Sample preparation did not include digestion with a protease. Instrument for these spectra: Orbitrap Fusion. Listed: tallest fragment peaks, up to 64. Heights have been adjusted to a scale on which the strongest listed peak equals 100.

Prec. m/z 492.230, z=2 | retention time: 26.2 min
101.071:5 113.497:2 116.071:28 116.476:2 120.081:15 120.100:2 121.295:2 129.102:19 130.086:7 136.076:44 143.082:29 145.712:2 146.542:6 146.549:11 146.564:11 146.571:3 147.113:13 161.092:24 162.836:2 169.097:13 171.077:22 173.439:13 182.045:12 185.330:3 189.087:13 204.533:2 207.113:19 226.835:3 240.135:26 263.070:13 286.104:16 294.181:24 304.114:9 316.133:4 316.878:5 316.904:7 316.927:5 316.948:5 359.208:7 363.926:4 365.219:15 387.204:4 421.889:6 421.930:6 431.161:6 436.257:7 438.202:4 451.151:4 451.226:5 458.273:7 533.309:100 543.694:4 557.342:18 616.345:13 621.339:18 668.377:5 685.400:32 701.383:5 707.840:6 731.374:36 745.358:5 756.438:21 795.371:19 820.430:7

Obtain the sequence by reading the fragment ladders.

Charge 2+ and m/z 492.230 put the neutral mass of the precursor at 982.445 Da.

The y ions, taken from the C-terminus, build up from water plus a proton (19.018):
y1 147.113: +128.095 = K
y2 294.181: +147.068 = F
y3 365.219: +71.038 = A
y4 436.257: +71.038 = A
y5 533.309: +97.052 = P
y7 795.371: +262.062 = maybe D + M(+15.99), or M + M; order not shown
The last y ion falls 188.08 short of MH+, which corresponds to maybe G + M, or S + T; order not shown

b-ion ladder, read starting at the N-terminus, from a single proton (1.007):
b2 189.087: +188.080 = maybe G + M, or S + T; order not shown
b3 304.114: +115.027 = D
b4 451.151: +147.037 = M(+15.99)

Sequence with mass gaps: [188.080 Da]DM(ox)PAAFK.

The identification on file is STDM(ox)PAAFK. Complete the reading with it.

The gap of 188.080 is ST, calculated 188.080.
Calculated mass 982.443 Da; observed 982.445 Da.

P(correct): 0.99
Interpreted peaks:
147.113  y1
294.181  y2
365.219  y3
436.257  y4
533.309  y5
795.371  y7
189.087  b2
304.114  b3
451.151  b4
129.102  y1-H2O
130.086  y1-NH3
616.345  y6-CH4SO
731.374  y7-CH4SO
171.077  b2-H2O
286.104  b3-H2O
161.092  a2
240.135  int. PAA
316.133  int. M(ox)PA
387.204  int. PAAF
431.161  int. DM(ox)PA
120.081  Imm-F